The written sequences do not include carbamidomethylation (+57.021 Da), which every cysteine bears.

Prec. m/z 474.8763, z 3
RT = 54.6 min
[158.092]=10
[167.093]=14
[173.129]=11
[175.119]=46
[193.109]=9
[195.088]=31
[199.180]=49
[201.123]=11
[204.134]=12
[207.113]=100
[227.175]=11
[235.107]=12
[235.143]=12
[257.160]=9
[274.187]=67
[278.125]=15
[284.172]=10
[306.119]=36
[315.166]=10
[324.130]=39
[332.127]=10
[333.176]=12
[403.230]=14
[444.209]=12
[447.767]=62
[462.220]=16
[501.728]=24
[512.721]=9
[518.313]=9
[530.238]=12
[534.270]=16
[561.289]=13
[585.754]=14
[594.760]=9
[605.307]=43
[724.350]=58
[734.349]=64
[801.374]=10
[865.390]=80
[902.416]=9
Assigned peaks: 158.092 (y1-NH3), 167.093 (internal GH-CO), 175.119 (y1), 195.088 (internal GH), 207.113 (a2), 235.107 (b2), 257.160 (y2-NH3), 274.187 (y2), 306.119 (internal EGH-H2O), 324.130 (internal EGH), 332.127 (internal MEA), 403.230 (y3), 501.728 (y8 2+), 530.238 (y9 2+), 534.270 (y4), 585.754 (y10-H2O 2+), 594.760 (y10 2+), 605.307 (y5), 734.349 (y6), 865.390 (y7)
Proposed peptides:
#1 AYEGHMEAMEVR, 99%
Formula: C59H91N17O20S2; Precursor error: +0.2 ppm; Intensity explained: 64%
Probable second peptide in the scan: LIYVEEGK/2 at m/z 475.76, with 204.134 (y2), 227.175 (b2), 333.176 (y3), 462.220 (y4), 561.289 (y5), 724.350 (y6)

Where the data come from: The study's record names Alteromonas macleodii and Ruegeria pomeroyi DSS-3. Sample conditions: strain: DSS-3; material: cells; medium: glucose + acetate. Protein digestion was performed with trypsin. Recorded on Orbitrap Fusion.